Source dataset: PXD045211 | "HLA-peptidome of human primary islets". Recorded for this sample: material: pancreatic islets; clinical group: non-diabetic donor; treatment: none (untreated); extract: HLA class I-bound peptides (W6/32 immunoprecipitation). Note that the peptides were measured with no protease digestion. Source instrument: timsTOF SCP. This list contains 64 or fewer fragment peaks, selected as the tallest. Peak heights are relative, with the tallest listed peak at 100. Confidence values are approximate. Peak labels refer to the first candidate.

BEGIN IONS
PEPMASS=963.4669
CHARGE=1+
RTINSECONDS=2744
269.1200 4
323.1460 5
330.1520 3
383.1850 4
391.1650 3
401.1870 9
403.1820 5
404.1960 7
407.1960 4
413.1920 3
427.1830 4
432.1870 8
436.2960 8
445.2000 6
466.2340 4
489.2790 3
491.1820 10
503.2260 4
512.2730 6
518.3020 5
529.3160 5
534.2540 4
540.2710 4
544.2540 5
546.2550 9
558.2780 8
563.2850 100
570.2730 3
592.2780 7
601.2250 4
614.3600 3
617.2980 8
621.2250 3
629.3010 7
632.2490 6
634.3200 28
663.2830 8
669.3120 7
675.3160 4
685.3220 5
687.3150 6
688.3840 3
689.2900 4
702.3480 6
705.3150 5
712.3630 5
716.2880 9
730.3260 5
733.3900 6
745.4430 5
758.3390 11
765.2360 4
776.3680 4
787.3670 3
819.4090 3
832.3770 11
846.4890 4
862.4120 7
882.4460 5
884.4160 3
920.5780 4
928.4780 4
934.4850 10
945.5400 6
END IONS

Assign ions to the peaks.
y4 = 466.2340, y5 +P = 563.2850, y6 +A = 634.3200, y8 +PM = 862.4120, b3 +TPM = 330.1520, b4 +A = 401.1870, b7 +PGN = 669.3120, b8 +Y = 832.3770, y5-NH3 = 546.2550, y6-NH3 = 617.2980, b4-H2O = 383.1850, int. PGNY = 432.1870

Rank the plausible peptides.
TPMAPGNYL - secure

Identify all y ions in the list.
y4, y5, y6 and y8.

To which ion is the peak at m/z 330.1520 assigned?
The peak at m/z 330.1520 is assigned to b3, which represents the first 3 residues (TPM), charge 1+.